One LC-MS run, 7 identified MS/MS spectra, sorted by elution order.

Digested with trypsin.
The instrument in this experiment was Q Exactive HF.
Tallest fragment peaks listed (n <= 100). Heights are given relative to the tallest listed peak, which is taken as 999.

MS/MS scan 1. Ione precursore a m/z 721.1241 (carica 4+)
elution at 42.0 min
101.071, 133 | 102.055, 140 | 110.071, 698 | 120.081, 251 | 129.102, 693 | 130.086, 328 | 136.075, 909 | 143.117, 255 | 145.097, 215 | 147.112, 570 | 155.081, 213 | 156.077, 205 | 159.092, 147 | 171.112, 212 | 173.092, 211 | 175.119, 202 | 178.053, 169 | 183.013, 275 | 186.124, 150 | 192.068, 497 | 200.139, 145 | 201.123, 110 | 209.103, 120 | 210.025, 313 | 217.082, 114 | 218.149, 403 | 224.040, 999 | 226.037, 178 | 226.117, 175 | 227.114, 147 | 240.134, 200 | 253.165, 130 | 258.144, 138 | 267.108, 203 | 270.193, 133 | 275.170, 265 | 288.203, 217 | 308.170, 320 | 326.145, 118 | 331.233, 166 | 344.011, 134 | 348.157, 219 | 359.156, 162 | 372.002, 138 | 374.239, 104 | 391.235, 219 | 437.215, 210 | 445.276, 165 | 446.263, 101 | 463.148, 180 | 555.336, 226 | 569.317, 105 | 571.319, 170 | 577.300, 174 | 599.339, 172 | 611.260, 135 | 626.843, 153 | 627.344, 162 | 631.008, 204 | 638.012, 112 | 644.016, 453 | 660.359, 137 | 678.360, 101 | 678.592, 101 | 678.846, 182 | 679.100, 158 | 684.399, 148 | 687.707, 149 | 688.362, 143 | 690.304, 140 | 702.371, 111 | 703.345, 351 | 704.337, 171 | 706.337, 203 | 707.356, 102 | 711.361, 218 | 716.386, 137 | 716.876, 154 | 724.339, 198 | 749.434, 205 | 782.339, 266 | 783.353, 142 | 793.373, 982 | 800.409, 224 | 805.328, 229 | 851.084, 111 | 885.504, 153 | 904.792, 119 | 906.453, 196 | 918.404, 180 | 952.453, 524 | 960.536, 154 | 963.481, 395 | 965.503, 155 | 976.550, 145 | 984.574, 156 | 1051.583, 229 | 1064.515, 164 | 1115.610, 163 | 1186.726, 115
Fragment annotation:
E immonium: 102.055
H immonium: 110.071
y1-H2O: 129.102
y1-NH3: 130.086
a2: 143.117
y1: 147.112
b2: 171.112
y2-H2O: 200.139
y2-NH3: 201.123
y2: 218.149
internal-GIS-H2O: 240.134
internal-GIS: 258.144
b3: 308.170
y3: 331.233
b4: 437.215
y4: 446.263
internal-SEMD: 463.148
y5: 577.300
b5: 611.260
y17^3: 644.016
y23^4: 678.592
y23^4+i: 678.846
y23^4+2i: 679.100
y6: 706.337
b12^2: 716.386
precursor-NH3^4: 716.876
b6: 724.339
y7: 793.373
b22^3: 851.084
y8: 906.453
b8: 952.453
y9: 963.481
y17^2: 965.503
y10: 1064.515
Candidate sequences:
* VAHEC[+71.0371]ILDIRPLKEETGISEMDIAK 90%
Precursor neutral mass: 2880.467 Da

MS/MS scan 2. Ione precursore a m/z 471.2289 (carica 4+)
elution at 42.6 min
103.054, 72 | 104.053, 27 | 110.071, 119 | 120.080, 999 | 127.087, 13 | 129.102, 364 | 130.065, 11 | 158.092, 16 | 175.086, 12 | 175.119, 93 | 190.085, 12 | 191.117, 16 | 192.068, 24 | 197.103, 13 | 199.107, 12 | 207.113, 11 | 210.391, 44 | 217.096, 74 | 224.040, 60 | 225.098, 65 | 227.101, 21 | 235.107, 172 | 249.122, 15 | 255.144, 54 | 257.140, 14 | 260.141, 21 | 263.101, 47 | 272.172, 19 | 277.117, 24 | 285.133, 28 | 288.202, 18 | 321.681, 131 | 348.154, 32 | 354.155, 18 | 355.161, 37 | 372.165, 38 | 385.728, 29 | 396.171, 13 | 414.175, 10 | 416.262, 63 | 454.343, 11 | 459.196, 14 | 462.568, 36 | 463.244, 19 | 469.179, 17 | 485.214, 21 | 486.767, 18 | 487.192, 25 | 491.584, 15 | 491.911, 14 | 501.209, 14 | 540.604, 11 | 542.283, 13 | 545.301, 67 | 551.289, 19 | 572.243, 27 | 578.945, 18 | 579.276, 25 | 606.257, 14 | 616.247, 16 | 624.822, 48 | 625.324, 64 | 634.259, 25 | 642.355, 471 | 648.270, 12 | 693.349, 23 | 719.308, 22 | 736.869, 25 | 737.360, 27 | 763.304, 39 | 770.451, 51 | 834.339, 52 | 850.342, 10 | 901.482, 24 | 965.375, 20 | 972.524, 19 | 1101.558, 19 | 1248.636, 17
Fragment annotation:
M immonium: 104.053
H immonium: 110.071
F immonium: 120.080
y1-NH3: 158.092
y1: 175.119
internal-SH-CO: 197.103
internal-PE-CO: 199.107
internal-SH: 225.098
internal-PE: 227.101
a2: 235.107
internal-FE-CO: 249.122
internal-HF-CO: 257.140
internal-MK: 260.141
b2: 263.101
internal-FE: 277.117
internal-HF: 285.133
y2: 288.202
y5^2: 321.681
internal-FEA: 348.154
internal-FSH-H2O: 354.155
internal-PEQ: 355.161
internal-FSH: 372.165
y6^2: 385.728
internal-HFE: 414.175
y3: 416.262
y11^3: 462.568
internal-HFEA: 485.214
y8^2: 486.767
internal-DFSH: 487.192
y12^3: 491.584
internal-SHFE: 501.209
y13^3: 540.604
y9-H2O^2: 542.283
y4: 545.301
y9^2: 551.289
y14^3: 578.945
y14^3+i: 579.276
b5-H2O: 616.247
y10^2: 624.822
y5-NH3: 625.324
b5: 634.259
y5: 642.355
y11^2: 693.349
y12^2: 736.869
y6: 770.451
y7: 901.482
y8: 972.524
y9: 1101.558
y10: 1248.636
Candidate sequences:
* FDFSHFEAMKPEQIR 99%
PTMs: none | Molecular formula: C86H124N22O24S | Mass error: -0.8 ppm | Precursor neutral mass: 1880.886 Da

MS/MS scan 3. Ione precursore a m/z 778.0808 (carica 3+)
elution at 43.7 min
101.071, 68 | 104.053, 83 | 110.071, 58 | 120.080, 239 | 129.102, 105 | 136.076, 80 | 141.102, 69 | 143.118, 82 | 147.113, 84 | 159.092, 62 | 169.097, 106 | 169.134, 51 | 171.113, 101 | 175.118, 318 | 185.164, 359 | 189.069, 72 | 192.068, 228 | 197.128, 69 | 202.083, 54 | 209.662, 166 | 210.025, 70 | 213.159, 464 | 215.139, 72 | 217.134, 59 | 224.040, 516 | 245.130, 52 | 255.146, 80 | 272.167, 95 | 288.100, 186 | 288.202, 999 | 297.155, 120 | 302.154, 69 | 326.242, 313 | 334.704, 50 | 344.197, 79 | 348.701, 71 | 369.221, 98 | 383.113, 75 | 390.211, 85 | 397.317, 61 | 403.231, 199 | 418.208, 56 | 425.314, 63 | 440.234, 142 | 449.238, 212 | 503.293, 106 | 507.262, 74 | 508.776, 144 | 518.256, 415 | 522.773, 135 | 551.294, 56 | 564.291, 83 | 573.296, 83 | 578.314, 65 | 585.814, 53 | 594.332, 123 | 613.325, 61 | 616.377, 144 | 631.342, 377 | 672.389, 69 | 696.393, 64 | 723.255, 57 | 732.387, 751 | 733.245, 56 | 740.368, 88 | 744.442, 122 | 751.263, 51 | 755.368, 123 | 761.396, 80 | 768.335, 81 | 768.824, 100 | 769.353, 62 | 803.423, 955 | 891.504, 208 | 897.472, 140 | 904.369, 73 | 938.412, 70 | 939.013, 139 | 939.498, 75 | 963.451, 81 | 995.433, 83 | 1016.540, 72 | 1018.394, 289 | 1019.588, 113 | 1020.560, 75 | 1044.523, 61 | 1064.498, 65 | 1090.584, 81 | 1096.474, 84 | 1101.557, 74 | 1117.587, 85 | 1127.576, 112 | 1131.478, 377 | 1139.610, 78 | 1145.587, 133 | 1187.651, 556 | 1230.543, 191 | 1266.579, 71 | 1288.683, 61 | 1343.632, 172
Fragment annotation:
Q immonium: 101.071
H immonium: 110.071
b2-NH3^2: 120.080
y1: 175.118
internal-PAQ: 297.155
b6^2: 348.701
y3: 390.211
b8-H2O^2: 440.234
b8^2: 449.238
y4: 503.293
b9^2: 522.773
b10-H2O^2: 564.291
b10^2: 573.296
y10-NH3^2: 585.814
y10^2: 594.332
y5: 616.377
b6: 696.393
y6: 744.442
y7: 891.504
b8: 897.472
a9: 1016.540
b9: 1044.523
y9: 1090.584
a10: 1117.587
b10-H2O: 1127.576
b10: 1145.587
y10: 1187.651
y11: 1288.683
Candidate sequences:
* VRHFGVSNFTPAQFQLLQSR 99%
PTMs: none | Molecular formula: C106H162N32O28 | Mass error: -1.3 ppm | Precursor neutral mass: 2331.221 Da

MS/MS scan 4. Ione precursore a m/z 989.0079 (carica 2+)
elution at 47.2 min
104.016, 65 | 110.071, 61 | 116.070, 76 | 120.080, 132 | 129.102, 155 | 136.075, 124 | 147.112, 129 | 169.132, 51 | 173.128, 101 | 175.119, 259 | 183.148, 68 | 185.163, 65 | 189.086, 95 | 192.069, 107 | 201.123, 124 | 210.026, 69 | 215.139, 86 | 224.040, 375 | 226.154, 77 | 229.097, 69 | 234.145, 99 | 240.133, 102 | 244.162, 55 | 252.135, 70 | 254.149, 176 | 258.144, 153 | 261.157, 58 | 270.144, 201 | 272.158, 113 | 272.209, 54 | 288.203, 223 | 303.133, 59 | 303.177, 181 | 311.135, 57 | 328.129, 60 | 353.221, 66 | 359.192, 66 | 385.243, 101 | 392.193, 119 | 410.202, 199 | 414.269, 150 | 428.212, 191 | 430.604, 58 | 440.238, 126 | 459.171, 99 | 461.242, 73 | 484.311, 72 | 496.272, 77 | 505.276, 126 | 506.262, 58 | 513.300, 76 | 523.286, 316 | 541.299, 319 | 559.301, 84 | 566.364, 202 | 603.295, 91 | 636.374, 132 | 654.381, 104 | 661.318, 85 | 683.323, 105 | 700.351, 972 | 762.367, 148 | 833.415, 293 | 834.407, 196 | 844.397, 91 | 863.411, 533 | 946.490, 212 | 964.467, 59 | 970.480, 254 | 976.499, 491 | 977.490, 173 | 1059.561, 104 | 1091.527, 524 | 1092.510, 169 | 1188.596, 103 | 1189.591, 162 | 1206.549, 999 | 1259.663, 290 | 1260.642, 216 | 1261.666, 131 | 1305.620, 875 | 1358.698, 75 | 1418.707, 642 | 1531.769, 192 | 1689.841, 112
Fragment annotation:
H immonium: 110.071
Y immonium: 136.075
internal-TV-CO: 173.128
y1: 175.119
b2: 189.086
internal-TV: 201.123
internal-TL: 215.139
internal-TVG-H2O: 240.133
internal-GTL-H2O: 254.149
internal-TVG: 258.144
b3-H2O: 270.144
internal-GTL: 272.158
y2: 303.177
internal-TVGT: 359.192
internal-GTLL: 385.243
b5-H2O: 428.212
y3: 440.238
b6-H2O: 541.299
b6: 559.301
y4: 603.295
b7-H2O: 654.381
y5-NH3: 683.323
y5: 700.351
y6: 863.411
y7: 976.499
y8: 1091.527
y9: 1206.549
b12-H2O: 1259.663
y10: 1305.620
y11: 1418.707
y12: 1531.769
y14: 1689.841
Candidate sequences:
* STVGTLLVDDIYPYHQR 99%
PTMs: none | Molecular formula: C89H137N23O28 | Mass error: +0.5 ppm | Precursor neutral mass: 1976.001 Da

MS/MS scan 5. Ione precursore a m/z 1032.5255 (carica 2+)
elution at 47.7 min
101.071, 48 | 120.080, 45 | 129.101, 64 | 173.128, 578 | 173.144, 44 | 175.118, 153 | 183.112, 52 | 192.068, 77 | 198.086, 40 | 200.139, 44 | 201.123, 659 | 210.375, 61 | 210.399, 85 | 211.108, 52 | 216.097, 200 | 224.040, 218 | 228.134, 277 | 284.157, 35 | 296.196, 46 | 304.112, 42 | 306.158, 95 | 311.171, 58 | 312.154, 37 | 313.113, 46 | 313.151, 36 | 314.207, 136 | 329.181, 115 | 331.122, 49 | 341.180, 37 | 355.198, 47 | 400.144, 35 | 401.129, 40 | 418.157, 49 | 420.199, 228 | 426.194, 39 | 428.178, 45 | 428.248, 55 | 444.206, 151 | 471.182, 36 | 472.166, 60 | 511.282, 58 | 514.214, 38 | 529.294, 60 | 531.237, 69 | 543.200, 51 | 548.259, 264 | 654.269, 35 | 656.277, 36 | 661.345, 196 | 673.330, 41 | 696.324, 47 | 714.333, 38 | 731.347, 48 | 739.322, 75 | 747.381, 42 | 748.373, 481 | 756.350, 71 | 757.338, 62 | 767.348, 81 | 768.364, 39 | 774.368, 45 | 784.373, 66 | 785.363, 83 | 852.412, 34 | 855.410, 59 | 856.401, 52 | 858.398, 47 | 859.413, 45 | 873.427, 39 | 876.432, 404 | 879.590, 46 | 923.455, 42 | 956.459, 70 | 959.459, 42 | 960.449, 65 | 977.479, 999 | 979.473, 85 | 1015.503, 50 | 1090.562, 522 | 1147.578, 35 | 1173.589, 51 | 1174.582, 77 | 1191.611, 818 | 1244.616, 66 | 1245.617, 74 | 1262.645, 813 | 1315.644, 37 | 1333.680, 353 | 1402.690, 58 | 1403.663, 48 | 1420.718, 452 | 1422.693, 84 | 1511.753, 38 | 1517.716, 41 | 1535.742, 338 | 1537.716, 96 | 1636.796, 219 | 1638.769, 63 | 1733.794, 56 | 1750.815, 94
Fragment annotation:
Q immonium: 101.071
a2: 173.128
y1: 175.118
b2-H2O: 183.112
internal-NT-H2O: 198.086
internal-LN-CO: 200.139
b2: 201.123
internal-NT: 216.097
internal-LN: 228.134
b3-H2O: 296.196
internal-TDS: 304.112
y2: 306.158
internal-LNT-H2O: 311.171
internal-NTD-H2O: 313.113
b3: 314.207
internal-LNT: 329.181
internal-NTD: 331.122
internal-NTDS: 418.157
y3: 420.199
b4: 428.248
internal-LNTD: 444.206
b5-H2O: 511.282
b5: 529.294
y4-NH3: 531.237
y4: 548.259
y5: 661.345
b7-NH3: 714.333
b7: 731.347
y6: 748.373
b8-H2O: 784.373
b8-NH3: 785.363
b9-H2O: 855.410
b9-NH3: 856.401
y7-NH3: 859.413
b9: 873.427
y7: 876.432
y17-H2O^2: 923.455
b10-H2O: 956.459
y8-NH3: 960.449
y8: 977.479
y9: 1090.562
y10-H2O: 1173.589
y10-NH3: 1174.582
y10: 1191.611
y11-NH3: 1245.617
y11: 1262.645
y12: 1333.680
y13: 1420.718
y14: 1535.742
y15: 1636.796
y16-NH3: 1733.794
Candidate sequences:
* TVLNTDSAATLTQSLQNMR 99%
PTMs: none | Molecular formula: C84H146N26O32S | Mass error: +2.3 ppm | Precursor neutral mass: 2063.036 Da

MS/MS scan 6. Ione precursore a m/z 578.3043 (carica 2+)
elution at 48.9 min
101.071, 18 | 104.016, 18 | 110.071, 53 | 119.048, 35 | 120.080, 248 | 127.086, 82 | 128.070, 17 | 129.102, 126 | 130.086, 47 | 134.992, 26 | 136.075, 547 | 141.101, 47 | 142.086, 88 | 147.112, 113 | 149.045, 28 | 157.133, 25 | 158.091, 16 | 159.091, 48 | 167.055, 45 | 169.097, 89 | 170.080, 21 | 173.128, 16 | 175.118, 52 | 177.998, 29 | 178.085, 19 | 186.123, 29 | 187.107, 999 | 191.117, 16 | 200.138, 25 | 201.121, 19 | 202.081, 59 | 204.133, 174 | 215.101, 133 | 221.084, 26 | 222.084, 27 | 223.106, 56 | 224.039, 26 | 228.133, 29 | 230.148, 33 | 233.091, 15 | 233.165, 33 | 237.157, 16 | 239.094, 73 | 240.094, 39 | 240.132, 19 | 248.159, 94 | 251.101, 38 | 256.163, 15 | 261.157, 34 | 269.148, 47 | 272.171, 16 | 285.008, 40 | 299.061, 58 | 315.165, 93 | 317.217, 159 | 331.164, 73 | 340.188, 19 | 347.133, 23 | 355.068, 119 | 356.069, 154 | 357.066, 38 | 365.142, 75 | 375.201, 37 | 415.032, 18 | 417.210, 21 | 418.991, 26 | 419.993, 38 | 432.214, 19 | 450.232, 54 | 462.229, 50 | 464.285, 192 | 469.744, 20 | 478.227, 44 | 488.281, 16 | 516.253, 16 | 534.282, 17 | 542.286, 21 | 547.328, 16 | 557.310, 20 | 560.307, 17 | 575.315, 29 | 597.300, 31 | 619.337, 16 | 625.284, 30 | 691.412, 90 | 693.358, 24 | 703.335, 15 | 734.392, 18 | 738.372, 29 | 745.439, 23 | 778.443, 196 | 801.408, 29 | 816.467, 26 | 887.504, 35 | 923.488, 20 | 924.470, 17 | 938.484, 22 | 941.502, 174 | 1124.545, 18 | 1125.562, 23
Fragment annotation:
F immonium: 120.080
y1-H2O: 129.102
y1-NH3: 130.086
Y immonium: 136.075
y1: 147.112
y2-H2O: 186.123
a2: 187.107
internal-NI-CO: 200.138
internal-SN: 202.081
y2: 204.133
b2: 215.101
internal-YS-CO: 223.106
internal-NI: 228.133
internal-YS-H2O: 233.091
internal-IF-CO: 233.165
internal-YS: 251.101
internal-IF: 261.157
internal-SNI: 315.165
y3: 317.217
internal-YSN-H2O: 347.133
internal-YSN: 365.142
internal-NIF: 375.201
y4: 464.285
internal-YSNI: 478.227
y6: 691.412
y7: 778.443
y8-H2O: 923.488
y8: 941.502
Candidate sequences:
* DVYSNIFLGK 99%
PTMs: none | Molecular formula: C54H82N12O16 | Mass error: -2.7 ppm | Precursor neutral mass: 1154.594 Da

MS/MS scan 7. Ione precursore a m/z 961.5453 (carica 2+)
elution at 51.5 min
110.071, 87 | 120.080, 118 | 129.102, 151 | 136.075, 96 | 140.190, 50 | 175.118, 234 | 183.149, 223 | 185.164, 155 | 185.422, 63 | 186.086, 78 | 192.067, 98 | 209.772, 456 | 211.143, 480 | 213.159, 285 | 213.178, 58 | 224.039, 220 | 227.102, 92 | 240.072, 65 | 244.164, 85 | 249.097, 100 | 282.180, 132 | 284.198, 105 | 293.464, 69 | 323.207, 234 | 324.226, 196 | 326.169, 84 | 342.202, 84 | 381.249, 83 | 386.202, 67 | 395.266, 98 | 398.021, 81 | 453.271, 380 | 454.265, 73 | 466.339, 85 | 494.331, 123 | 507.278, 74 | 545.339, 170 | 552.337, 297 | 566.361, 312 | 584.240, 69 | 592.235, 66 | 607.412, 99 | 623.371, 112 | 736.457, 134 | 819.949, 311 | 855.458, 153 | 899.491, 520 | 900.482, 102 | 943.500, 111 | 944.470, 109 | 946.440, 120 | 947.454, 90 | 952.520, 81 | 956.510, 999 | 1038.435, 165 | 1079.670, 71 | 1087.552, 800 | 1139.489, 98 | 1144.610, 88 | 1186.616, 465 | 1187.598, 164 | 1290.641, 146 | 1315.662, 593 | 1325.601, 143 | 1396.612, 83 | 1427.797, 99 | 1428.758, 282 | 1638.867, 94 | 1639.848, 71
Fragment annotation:
y1: 175.118
internal-PL-CO: 183.149
a2: 185.164
internal-PL: 211.143
b2: 213.159
internal-APL: 282.180
b3: 284.198
internal-PLI: 324.226
internal-IEV: 342.202
b4: 381.249
internal-APLI: 395.266
internal-PLIE: 453.271
a5: 466.339
b5: 494.331
y4: 545.339
internal-PLIEV: 552.337
b6: 607.412
b7: 736.457
y15^2: 819.949
y16^2: 855.458
y8: 899.491
y9: 956.510
y10: 1087.552
y11: 1186.616
y12: 1315.662
y13: 1428.758
y15: 1638.867
Candidate sequences:
* LVAPLIEVMGPAADELKR 99%
PTMs: none | Molecular formula: C86H148N22O25S | Mass error: +2.8 ppm | Precursor neutral mass: 1921.076 Da